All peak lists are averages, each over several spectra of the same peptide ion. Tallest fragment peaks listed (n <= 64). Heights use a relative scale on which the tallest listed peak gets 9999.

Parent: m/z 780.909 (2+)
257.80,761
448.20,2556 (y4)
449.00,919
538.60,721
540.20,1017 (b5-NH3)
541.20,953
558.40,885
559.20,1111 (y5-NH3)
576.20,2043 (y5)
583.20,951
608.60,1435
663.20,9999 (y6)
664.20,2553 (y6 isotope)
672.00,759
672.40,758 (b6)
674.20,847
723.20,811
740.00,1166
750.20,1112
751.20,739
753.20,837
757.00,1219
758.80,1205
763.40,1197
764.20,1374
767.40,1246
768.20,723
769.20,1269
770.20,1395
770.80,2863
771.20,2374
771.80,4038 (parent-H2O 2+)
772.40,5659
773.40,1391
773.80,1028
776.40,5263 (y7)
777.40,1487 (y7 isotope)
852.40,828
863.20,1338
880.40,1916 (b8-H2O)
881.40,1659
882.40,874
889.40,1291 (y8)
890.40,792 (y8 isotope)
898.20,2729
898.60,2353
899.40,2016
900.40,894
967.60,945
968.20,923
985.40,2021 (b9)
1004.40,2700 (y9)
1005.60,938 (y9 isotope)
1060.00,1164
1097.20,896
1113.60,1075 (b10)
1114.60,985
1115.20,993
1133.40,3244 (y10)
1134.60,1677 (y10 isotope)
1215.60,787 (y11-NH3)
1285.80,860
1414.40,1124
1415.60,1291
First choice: LTNVEDILSQTAEK
Estimated probability: 99%

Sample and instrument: In terms of species, the sample is from Danio rerio. Acquired with CID fragmentation. Fragments were measured at unit resolution, so match them within 0.5 m/z.